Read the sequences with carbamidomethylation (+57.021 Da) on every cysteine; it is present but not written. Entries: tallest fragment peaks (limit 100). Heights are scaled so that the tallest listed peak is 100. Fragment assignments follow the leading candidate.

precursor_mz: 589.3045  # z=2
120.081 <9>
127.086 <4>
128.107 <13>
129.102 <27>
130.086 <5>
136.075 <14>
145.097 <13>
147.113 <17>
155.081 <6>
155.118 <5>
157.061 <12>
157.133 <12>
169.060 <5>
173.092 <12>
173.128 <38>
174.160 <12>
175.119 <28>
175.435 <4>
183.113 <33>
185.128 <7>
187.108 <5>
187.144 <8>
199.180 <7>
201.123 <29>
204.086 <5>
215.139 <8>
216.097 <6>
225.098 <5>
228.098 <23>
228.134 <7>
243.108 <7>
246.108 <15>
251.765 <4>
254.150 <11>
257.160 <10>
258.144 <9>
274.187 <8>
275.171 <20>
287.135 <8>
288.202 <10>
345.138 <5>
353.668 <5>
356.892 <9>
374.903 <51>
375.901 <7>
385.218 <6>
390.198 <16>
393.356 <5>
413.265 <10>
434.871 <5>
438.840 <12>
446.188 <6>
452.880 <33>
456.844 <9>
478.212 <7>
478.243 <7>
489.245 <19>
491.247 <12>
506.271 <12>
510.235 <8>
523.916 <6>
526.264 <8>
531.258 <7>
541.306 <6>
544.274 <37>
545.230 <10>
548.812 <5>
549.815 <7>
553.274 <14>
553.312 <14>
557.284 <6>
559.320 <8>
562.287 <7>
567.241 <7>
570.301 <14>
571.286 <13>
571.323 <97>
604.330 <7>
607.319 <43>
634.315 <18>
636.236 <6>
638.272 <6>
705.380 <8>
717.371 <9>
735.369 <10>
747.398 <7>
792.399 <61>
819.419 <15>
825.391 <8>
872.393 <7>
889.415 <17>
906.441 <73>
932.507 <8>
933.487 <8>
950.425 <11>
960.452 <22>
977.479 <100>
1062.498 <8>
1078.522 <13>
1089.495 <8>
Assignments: [(175.119, "y1"), (288.202, "y2"), (506.271, "y3"), (607.319, "y4"), (792.399, "y6"), (906.441, "y7"), (977.479, "y8"), (489.245, "y8²⁺"), (1078.522, "y9"), (201.123, "b2"), (571.286, "b6"), (717.371, "y5-H2O"), (889.415, "y7-NH3"), (960.452, "y8-NH3"), (531.258, "y9-NH3²⁺"), (183.113, "b2-H2O"), (254.150, "b3-H2O"), (553.274, "b6-H2O"), (872.393, "b8-H2O"), (173.128, "a2"), (243.108, "ANG internal"), (287.135, "TAN internal")]
Candidate: VTANGQTW[+31.9898]LR
Confidence: highly likely, 90%
Lower-ranked matches: n/a
Modified residues: dioxidation on W8 | Molecular formula: C50H80N16O17 | Monoisotopic mass: 1176.5887 Da | Precursor error: +4.8 ppm | Bond coverage: 8 of 9 | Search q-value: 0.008 | Stretches of unproven order: G5-Q6

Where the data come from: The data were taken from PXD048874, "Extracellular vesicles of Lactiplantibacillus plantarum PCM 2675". Proteins carried in extracellular vesicles of the probiotic Lactiplantibacillus plantarum PCM 2675 were identified by shotgun proteomics. Vesicles were isolated from cells grown on MRS agar, and two biological replicates were analysed; there is no comparison group in this dataset. Conditions of this sample: organism: Lactiplantibacillus plantarum; strain: PCM 2675; material: extracellular vesicles; medium: MRS agar. The proteins were cleaved with trypsin. The spectra were recorded on Q Exactive HF.